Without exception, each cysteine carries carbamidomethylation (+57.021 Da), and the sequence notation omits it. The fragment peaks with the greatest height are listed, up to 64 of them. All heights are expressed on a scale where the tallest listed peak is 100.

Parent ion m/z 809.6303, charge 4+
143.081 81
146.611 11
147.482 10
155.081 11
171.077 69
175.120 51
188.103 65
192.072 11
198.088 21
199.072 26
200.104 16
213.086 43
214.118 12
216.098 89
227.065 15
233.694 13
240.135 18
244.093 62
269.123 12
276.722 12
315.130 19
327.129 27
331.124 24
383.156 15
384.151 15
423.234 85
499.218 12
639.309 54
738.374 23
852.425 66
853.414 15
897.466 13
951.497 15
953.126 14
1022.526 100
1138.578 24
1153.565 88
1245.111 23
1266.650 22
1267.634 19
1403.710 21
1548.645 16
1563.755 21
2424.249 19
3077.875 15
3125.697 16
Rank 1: NTDQASMPDNTAAQKVCHLMGINVTDFTR - 90%
Theoretical neutral mass: 3234.4856 Da; Error: +2.0 ppm; Intensity explained: 70%; Bonds covered: 11 of 28; Protein: Myosin-11 (MYH11, P35749)
Fragment annotation: internal AA (143.081), y_1+ (175.120), a_2+ (188.103), b_2-H2O+ (198.088), b_2-NH3+ (199.072), internal QA (200.104), internal PD (213.086), internal NV (214.118), b_2+ (216.098), internal DQ (244.093), internal DQA (315.130), internal PDN (327.129), b_3+ (331.124), y_3+ (423.234), y_5+ (639.309), y_6+ (738.374), y_7+ (852.425), y_9+ (1022.526), y_10+ (1153.565), y_11+ (1266.650), y_12+ (1403.710)

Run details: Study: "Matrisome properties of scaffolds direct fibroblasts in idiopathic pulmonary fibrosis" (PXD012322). In terms of species, the sample is from Homo sapiens. Experimental condition: clinical group: healthy. Digested with trypsin. The measurements used Q Exactive as the mass spectrometer and HCD for fragmentation.